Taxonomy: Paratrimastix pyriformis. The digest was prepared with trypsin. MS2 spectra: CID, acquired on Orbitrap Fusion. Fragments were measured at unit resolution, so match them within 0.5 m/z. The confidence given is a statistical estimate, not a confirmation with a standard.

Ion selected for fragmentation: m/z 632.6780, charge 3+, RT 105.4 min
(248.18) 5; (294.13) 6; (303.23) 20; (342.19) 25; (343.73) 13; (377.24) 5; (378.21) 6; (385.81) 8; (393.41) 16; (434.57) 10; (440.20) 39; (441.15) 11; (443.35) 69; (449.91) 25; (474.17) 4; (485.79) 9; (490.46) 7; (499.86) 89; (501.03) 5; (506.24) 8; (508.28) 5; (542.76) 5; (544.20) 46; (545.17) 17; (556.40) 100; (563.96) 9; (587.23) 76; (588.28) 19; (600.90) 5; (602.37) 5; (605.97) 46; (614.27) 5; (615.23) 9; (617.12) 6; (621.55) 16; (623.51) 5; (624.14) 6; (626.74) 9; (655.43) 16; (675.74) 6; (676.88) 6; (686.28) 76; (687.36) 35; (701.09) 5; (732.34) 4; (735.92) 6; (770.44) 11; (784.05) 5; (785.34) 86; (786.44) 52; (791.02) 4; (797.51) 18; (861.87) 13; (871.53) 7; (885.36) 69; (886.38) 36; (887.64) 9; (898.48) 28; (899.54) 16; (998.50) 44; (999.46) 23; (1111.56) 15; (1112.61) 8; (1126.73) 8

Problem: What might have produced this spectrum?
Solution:
1. [TMT6plex]-EANPEDIIVVFHQR (high)

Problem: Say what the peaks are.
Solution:
b8++ 556.40
b7++ 499.86
y6 785.34
y5 686.28
y4 587.23
b6 885.36
b6++ 443.35
y6 iso1 786.44
b9++ 605.97
b3 544.20
b7 998.50
y3 440.20
b6 iso1 886.38
y5 iso1 687.36
y7 898.48
y7++ 449.91
b7 iso1 999.46
y2 303.23
y4 iso1 588.28
b12++ 797.51
b3 iso1 545.17
y7 iso1 899.54
y6++ 393.41
b10++ 655.43
b8 1111.56
y5++ 343.73
b13++ 861.87
y3 iso1 441.15
b5 770.44
precursor-H2O+++ 626.74
y9++ 563.96
b5++ 385.81
b8 iso1 1112.61
y8++ 506.24
y9 1126.73
y4++ 294.13

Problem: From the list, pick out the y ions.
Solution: y2, y3, y4, y5, y6, y7, y8 and y9.